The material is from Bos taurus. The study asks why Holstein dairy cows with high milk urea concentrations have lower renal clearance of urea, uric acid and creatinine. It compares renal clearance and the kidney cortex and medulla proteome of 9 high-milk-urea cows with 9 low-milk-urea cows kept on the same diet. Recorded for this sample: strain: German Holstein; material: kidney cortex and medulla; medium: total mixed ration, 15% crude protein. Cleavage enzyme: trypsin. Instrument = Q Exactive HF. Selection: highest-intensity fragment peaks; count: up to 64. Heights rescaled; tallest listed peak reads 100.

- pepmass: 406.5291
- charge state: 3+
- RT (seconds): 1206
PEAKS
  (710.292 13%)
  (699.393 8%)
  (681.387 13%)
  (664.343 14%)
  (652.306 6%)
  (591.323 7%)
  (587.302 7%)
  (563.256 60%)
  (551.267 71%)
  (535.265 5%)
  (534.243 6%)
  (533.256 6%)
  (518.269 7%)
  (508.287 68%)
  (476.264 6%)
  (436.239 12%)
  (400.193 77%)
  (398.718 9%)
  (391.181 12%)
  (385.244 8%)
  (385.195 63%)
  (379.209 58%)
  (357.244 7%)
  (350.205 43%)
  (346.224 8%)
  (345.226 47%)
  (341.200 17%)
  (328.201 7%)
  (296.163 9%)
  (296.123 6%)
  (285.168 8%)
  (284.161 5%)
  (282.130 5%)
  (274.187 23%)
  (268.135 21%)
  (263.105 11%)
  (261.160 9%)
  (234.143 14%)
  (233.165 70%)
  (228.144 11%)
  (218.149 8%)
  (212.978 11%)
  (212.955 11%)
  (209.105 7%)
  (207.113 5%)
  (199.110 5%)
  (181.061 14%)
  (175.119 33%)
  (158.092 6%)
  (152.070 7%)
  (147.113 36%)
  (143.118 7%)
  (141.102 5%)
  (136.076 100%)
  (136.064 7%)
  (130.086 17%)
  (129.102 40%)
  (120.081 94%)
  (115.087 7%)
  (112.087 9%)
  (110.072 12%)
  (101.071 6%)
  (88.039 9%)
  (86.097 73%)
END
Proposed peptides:
* RQDYM[Oxidation]YAVR 99%
Chemical formula: C52H80N16O16S; Calculated monoisotopic mass: 1216.5659 Da; Share of listed intensity explained: 39%; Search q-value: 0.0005; Measured neutral mass: 1216.565 Da
Interpreted peaks: 88.039 [imm D], 101.071 [imm Q], 112.087 [imm R-NH3], 136.076 [imm Y], 158.092 [y1-NH3], 175.119 [y1], 274.187 [y2], 282.130 [b4²⁺], 285.168 [b2], 328.201 [y3-NH3], 345.226 [y3], 385.195 [prec-CH4SO³⁺], 400.193 [b3], 508.287 [y4], 535.265 [a4], 563.256 [b4], 591.323 [y5-CH4SO], 710.292 [b5]